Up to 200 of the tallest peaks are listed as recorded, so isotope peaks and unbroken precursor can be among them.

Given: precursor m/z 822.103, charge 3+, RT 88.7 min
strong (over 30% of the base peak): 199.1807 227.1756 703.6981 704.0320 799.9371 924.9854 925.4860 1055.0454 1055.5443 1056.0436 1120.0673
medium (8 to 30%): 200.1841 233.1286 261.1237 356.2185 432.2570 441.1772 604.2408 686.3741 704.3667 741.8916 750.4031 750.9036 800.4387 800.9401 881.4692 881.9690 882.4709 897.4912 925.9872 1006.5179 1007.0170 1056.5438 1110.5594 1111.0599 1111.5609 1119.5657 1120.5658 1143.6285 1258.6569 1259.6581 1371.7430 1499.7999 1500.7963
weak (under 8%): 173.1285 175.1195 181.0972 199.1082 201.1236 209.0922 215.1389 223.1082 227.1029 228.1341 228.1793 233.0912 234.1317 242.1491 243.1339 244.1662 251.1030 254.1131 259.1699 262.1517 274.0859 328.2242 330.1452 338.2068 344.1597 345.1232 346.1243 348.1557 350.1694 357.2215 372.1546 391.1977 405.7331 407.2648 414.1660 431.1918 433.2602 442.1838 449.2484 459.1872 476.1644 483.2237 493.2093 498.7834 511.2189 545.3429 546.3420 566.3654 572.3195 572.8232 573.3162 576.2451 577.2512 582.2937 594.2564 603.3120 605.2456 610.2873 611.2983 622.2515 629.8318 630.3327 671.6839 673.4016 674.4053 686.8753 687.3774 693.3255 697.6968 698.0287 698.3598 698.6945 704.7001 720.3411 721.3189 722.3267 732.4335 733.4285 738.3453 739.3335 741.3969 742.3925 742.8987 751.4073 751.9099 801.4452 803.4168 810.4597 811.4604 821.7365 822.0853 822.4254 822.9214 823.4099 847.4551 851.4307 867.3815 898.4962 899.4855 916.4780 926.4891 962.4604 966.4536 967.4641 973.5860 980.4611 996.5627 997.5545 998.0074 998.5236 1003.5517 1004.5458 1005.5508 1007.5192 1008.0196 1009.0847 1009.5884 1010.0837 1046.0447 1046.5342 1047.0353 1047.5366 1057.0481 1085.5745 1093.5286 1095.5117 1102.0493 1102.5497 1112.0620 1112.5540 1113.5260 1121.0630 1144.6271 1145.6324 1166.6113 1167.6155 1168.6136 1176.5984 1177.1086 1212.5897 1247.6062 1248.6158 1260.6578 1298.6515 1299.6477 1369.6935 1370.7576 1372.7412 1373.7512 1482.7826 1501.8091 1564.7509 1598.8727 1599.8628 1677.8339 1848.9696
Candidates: {"LIEPYSYVQIDFVSHQIGLSR": "99%"}
Modifications: none
Monoisotopic mass: 2463.2798 Da
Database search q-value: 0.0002
Protein's organism: Pristionchus pacificus
Observed mass: 2463.287 Da
Fragment annotation: 175.1195: y1; 262.1517: y2; 432.2570: y4; 545.3429: y5; 673.4016: y6; 810.4597: y7; 405.7331: y7 2+; 897.4912: y8; 449.2484: y8 2+; 996.5627: y9; 498.7834: y9 2+; 1143.6285: y10; 572.3195: y10 2+; 1258.6569: y11; 629.8318: y11 2+; 1371.7430: y12; 686.3741: y12 2+; 1499.7999: y13; 750.4031: y13 2+; 1598.8727: y14; 799.9371: y14 2+; 881.4692: y15 2+; 1848.9696: y16; 924.9854: y16 2+; 1006.5179: y17 2+; 1055.0454: y18 2+; 703.6981: y18 3+; 1119.5657: y19 2+; 227.1756: b2; 356.2185: b3; 1482.7826: y13-NH3; 741.3969: y13-H2O 2+; 741.8916: y13-NH3 2+; 916.4780: y16-NH3 2+; 998.0074: y17-NH3 2+; 1046.0447: y18-H2O 2+; 1046.5342: y18-NH3 2+; 1110.5594: y19-H2O 2+; 338.2068: b3-H2O; 199.1807: a2; 328.2242: a3; 173.1285: LS-CO internal; 199.1082: EP-CO internal; 201.1236: LS internal; 209.0922: EP-H2O internal; 215.1389: IE-CO internal; 223.1082: YS-CO internal; 227.1029: EP internal; 228.1341: VQ internal; 233.0912: YS-H2O internal; 233.1286: PY-CO internal; 242.1491: QI internal; 243.1339: IE internal; 251.1030: YS internal; 261.1237: PY internal; 330.1452: PYS-H2O internal; 348.1557: PYS internal; 350.1694: SYV internal; 391.1977: YVQ internal; 414.1660: YSY internal; 511.2189: PYSY internal; 610.2873: PYSYV internal; 738.3453: PYSYVQ internal; 200.1841: a2 iso1; 228.1793: b2 iso1; 234.1317: PY-CO internal iso1; 357.2215: b3 iso1; 433.2602: y4 iso1; 546.3420: y5 iso1; 572.8232: y10 2+ iso1; 630.3327: y11 2+ iso1; 674.4053: y6 iso1; 686.8753: y12 2+ iso1; 687.3774: y12 2+ iso2; 704.0320: y18 3+ iso1; 704.3667: y18 3+ iso2; 704.7001: y18 3+ iso3; 742.3925: y13-NH3 2+ iso1; 742.8987: y13-NH3 2+ iso2; 750.9036: y13 2+ iso1; 751.4073: y13 2+ iso2; 751.9099: y13 2+ iso3; 800.4387: y14 2+ iso1; 800.9401: y14 2+ iso2; 801.4452: y14 2+ iso3; 811.4604: y7 iso1; 881.9690: y15 2+ iso1; 882.4709: y15 2+ iso2; 898.4962: y8 iso1; 925.4860: y16 2+ iso1; 925.9872: y16 2+ iso2; 926.4891: y16 2+ iso3; 1007.0170: y17 2+ iso1; 1007.5192: y17 2+ iso2; 1008.0196: y17 2+ iso3; 1047.0353: y18-NH3 2+ iso1; 1047.5366: y18-NH3 2+ iso2; 1055.5443: y18 2+ iso1; 1056.0436: y18 2+ iso2; 1056.5438: y18 2+ iso3; 1111.0599: y19-H2O 2+ iso1; 1111.5609: y19-H2O 2+ iso2; 1112.0620: y19-H2O 2+ iso3; 1120.0673: y19 2+ iso1; 1120.5658: y19 2+ iso2; 1121.0630: y19 2+ iso3; 1144.6271: y10 iso1; 1145.6324: y10 iso2; 1259.6581: y11 iso1; 1260.6578: y11 iso2; 1372.7412: y12 iso1; 1373.7512: y12 iso2; 1500.7963: y13 iso1; 1501.8091: y13 iso2; 1599.8628: y14 iso1

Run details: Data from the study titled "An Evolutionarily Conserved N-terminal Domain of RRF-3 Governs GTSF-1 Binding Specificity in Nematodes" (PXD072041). Species listed for the study: Caenorhabditis briggsae and Pristionchus pacificus. Recorded for this sample: material: whole animals (gravid adults); genotype: wild type; treatment: IgG control (rabbit IgG); time: adult; extract: immunoprecipitation. The sample was digested using trypsin. Peptides were fragmented with HCD and the spectra were recorded on Q Exactive Plus.